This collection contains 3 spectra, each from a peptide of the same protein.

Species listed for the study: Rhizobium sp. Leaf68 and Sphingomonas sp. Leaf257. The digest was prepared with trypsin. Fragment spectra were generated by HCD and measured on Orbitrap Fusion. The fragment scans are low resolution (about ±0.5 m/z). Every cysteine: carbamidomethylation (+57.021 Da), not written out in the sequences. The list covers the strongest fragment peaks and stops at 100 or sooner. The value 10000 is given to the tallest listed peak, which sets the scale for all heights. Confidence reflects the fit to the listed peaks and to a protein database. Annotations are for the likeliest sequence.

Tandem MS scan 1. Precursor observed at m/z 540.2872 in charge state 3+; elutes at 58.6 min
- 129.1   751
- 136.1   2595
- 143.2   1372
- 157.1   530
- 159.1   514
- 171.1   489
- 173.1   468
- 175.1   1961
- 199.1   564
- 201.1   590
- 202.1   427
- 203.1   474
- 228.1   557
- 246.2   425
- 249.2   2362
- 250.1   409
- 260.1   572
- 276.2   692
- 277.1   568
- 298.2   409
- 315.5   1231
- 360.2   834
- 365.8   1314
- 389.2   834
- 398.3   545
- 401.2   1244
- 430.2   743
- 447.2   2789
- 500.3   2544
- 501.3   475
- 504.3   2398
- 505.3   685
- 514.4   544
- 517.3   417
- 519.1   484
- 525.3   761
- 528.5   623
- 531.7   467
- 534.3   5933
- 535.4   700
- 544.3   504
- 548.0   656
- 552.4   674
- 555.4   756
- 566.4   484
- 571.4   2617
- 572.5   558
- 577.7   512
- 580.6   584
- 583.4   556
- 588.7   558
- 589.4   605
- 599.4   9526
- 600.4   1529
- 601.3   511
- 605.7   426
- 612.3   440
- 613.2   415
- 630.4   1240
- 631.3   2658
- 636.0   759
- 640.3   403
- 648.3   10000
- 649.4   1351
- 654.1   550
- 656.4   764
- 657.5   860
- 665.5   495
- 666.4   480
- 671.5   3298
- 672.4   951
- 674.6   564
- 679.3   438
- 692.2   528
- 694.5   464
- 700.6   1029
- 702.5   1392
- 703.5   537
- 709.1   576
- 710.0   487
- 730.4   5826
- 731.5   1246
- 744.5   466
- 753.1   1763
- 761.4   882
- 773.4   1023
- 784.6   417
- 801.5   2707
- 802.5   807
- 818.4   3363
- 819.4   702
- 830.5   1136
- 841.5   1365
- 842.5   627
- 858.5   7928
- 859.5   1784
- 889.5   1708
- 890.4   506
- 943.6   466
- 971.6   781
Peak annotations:
- y1 +R, 175.1
- y2 +A, 246.2
- y3 +N, 360.2
- y4 +S, 447.2
- y5 +S, 534.3
- y6 +N, 648.3
- y7 +L, 761.4
- y8 +G, 818.4
- y9 +A, 889.5
- b2^2+ +RL, 136.1
- b4 +VM, 500.3
- b5 +V, 599.4
- b6 +M, 730.4
- b6^2+, 365.8
- b7 +A, 801.5
- b8 +G, 858.5
- b9 +L, 971.6
- y2-18, 228.1
- y5-17, 517.3
- y6-17, 631.3
- b8-17, 841.5
- a1, 129.1
- a5, 571.4
- a6, 702.5
- b12^2+ or y6-18, 630.4
- b4 13C, 501.3
- y5 13C, 535.4
- b5 13C, 600.4
- y6 13C, 649.4
- b6 13C, 731.5
- b7 13C, 802.5
- y8 13C, 819.4
- b8-17 13C, 842.5
- b8 13C, 859.5
- y9 13C, 890.4
Proposed peptide: RLVMVMAGLNSSNAR
Confidence: confident, 99%

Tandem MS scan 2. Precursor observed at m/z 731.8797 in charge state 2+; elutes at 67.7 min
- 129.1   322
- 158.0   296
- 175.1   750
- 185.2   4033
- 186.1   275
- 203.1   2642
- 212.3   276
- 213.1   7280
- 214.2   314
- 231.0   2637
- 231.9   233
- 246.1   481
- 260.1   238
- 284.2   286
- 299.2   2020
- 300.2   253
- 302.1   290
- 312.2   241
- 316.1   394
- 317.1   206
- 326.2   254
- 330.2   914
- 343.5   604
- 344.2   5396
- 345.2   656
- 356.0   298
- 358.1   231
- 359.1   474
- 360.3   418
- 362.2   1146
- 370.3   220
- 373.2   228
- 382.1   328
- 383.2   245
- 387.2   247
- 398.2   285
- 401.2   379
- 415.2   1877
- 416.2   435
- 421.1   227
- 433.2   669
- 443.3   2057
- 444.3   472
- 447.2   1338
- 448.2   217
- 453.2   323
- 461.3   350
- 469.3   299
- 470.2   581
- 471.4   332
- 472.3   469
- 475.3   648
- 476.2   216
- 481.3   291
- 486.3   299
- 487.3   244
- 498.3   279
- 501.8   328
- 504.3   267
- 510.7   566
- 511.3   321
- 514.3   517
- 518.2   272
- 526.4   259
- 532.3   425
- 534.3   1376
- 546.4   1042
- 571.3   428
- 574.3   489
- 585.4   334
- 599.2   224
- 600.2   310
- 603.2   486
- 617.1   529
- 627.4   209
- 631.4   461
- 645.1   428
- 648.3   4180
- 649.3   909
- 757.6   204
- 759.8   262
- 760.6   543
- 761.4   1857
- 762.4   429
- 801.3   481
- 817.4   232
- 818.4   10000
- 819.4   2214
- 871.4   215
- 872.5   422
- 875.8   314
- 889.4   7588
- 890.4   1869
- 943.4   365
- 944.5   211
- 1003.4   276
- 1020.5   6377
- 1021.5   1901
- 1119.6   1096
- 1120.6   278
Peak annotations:
- y1 +R, 175.1
- y2 +A, 246.1
- y4 +SN, 447.2
- y5 +S, 534.3
- y6 +N, 648.3
- y7 +L, 761.4
- y8 +G, 818.4
- y9 +A, 889.4
- y10 +M, 1020.5
- y11 +V, 1119.6
- b2 +LV, 213.1
- b3 +M, 344.2
- b4 +V, 443.3
- b5 +M, 574.3
- y8-17, 801.3
- b3-18, 326.2
- b6-18, 627.4
- a2, 185.2
- a3, 316.1
- a4, 415.2
- a5, 546.4
- b4 13C, 444.3
- y4 13C, 448.2
- y6 13C, 649.3
- y7 13C, 762.4
- y8 13C, 819.4
- y9 13C, 890.4
- y10 13C, 1021.5
- y11 13C, 1120.6
Proposed peptide: LVMVMAGLNSSNAR
Confidence: confident, 99%

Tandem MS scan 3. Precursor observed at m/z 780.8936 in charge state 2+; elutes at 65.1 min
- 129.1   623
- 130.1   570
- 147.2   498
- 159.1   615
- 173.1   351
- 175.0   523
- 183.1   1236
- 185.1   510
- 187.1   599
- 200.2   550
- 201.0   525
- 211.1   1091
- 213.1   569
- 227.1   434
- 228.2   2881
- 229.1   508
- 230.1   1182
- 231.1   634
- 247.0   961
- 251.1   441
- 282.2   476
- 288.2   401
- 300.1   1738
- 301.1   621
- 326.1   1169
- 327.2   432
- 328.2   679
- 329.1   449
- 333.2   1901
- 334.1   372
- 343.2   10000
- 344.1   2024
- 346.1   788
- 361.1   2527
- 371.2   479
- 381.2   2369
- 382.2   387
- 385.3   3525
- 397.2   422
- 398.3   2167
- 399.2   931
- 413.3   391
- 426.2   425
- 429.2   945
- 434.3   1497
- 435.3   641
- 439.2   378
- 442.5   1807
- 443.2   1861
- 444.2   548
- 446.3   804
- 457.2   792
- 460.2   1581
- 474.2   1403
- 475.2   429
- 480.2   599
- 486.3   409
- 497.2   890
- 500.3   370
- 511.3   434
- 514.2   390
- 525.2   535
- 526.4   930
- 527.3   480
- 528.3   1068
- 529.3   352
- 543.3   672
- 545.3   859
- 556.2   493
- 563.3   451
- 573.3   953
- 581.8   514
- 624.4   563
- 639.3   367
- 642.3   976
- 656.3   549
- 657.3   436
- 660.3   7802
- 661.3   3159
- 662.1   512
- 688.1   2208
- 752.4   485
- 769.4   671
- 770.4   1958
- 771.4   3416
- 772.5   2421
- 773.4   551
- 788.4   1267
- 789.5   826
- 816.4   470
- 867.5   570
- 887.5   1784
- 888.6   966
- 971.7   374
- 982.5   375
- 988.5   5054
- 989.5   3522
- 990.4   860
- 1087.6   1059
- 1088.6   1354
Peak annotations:
- y1 +K, 147.2
- y2 +W, 333.2
- y3 +T, 434.3
- y4 +E, 563.3
- y5 +P, 660.3
- y6 +Q, 788.4
- y7 +V, 887.5
- y8 +T, 988.5
- y9 +V, 1087.6
- b2 +LN, 228.2
- b3 +D, 343.2
- b4 +M, 474.2
- b5 +V, 573.3
- b7 +TV, 773.4
- y1-18, 129.1
- y5-18, 642.3
- y6-18, 770.4
- b2-17, 211.1
- b3-17, 326.1
- b4-17, 457.2
- b5-17, 556.2
- b6-18, 656.3
- a2, 200.2
- a4, 446.3
- a5 or y4-18, 545.3
- imm(W), 159.1
- b4 13C, 475.2
- y5 13C, 661.3
- y6 13C, 789.5
- y7 13C, 888.6
- y8 13C, 989.5
Proposed peptide: LNDMVTVQPETWK
Confidence: confident, 99%

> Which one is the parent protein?
serine-type D-Ala-D-Ala carboxypeptidase (N4G62_01720, A0ABU5LLD7, Sphingomonas sanguinis).

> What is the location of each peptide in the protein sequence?
LNDMVTVQPETWK (80-92), RLVMVMAGLNSSNAR (255-269), LVMVMAGLNSSNAR (256-269).

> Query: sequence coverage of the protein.
28 of 390 residues; coverage 7%.